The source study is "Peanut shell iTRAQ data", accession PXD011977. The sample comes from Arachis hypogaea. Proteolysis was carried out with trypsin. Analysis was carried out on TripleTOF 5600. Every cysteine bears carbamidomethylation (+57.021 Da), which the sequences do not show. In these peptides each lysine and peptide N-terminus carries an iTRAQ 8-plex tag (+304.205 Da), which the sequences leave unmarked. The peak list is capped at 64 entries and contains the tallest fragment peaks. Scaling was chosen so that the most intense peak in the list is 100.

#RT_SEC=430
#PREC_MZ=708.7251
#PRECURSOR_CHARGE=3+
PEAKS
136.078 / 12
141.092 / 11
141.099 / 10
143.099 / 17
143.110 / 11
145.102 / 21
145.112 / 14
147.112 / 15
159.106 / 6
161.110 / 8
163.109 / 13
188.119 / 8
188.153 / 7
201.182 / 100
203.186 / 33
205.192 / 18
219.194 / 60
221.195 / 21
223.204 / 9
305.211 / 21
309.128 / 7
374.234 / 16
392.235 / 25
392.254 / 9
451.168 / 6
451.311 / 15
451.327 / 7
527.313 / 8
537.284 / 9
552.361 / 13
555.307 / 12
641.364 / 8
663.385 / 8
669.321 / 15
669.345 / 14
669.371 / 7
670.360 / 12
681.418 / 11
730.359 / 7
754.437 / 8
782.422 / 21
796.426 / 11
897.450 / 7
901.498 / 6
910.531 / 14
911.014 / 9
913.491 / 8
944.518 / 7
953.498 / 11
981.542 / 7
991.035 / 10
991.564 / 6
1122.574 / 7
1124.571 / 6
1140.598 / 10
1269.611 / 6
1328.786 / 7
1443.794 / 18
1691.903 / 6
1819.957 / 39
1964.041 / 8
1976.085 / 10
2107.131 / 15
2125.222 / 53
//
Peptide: SYNLNKDETK (confident, 99%)
PTMs: only the fixed ones; Chemical formula: C72[13C]21H154N23[15N]3O29; Mass error: -21.4 ppm; Share of listed intensity explained: 24%; Cleavages seen: 8 of 9; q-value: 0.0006; Neutral mass: 2123.153 Da
Peak assignments: {"y1": 451.311, "y2": 552.361, "y3": 681.418, "y4": 796.426, "b1": 392.235, "b2": 555.307, "b3": 669.345, "b4": 782.422, "b6": 1328.786, "b7": 1443.794, "y3-H2O": 663.385, "b2-H2O": 537.284, "a2": 527.313, "a3": 641.364, "a4": 754.437, "imm Y": 136.078, "whole tag": 305.211}